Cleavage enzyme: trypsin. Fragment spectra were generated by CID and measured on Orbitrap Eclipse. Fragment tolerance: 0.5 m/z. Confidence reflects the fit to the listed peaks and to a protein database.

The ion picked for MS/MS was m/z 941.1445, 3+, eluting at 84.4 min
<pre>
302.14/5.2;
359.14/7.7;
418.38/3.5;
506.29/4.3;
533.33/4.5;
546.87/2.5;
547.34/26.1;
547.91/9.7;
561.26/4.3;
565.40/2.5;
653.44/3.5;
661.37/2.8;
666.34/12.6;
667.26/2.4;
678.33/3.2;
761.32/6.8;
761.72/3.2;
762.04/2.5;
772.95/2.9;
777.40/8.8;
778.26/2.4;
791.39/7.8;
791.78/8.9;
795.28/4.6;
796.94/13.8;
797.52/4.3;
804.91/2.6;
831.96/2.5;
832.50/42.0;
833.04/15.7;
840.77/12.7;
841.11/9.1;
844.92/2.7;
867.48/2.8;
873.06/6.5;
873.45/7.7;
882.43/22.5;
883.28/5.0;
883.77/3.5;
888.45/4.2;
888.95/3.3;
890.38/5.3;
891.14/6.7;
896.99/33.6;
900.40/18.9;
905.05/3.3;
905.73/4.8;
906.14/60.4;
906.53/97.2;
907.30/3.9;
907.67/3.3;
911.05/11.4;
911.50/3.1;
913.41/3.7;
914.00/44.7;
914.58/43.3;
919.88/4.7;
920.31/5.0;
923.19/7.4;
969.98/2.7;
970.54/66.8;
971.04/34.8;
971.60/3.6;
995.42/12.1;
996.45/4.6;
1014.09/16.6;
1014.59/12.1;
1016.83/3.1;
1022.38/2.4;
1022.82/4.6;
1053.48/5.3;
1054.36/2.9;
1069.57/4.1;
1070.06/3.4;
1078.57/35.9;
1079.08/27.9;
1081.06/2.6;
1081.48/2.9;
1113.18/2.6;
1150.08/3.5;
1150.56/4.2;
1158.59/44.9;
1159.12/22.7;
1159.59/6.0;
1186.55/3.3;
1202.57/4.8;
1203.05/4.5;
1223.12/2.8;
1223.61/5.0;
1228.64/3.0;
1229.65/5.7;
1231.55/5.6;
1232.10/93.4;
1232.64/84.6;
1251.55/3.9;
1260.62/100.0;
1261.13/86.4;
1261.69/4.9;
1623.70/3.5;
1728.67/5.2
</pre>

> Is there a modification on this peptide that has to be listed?
Yes, a TMTpro tag on the N-terminus, a TMTpro tag on K5 and carbamidomethylation on C16.

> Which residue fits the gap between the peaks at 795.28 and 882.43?
The distance between the peaks is 87.15, which fits the residue mass of serine (S), 87.03.

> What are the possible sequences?
[TMTpro]-LDGAK[TMTpro]PDSEAAYLSEC[Carbamidomethyl]FGPVS (confidence 99%)

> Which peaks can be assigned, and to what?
{"302.14": "y3", "359.14": "y4", "418.38": "b1", "506.29": "y5", "533.33": "b2", "547.34": "b5++", "661.37": "b4", "666.34": "y6", "667.26": "y6 M+1", "777.40": "y7-H2O", "778.26": "y7-H2O M+1", "795.28": "y7", "796.94": "b10++", "832.50": "b11++", "882.43": "y8", "883.28": "y8 M+1", "914.00": "b12++", "970.54": "b13++", "995.42": "y9", "996.45": "y9 M+1", "1014.09": "b14++", "1078.57": "b15++", "1081.06": "y17++", "1158.59": "y10 or b16++", "1202.57": "y20++", "1229.65": "y11", "1232.10": "b17++", "1260.62": "b18++", "1728.67": "y16"}

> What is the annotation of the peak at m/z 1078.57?
The m/z 1078.57 peak is b15++, meaning the first 15 residues (LDGAKPDSEAAYLSE), charge 2+.

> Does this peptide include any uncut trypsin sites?
The peptide contains none.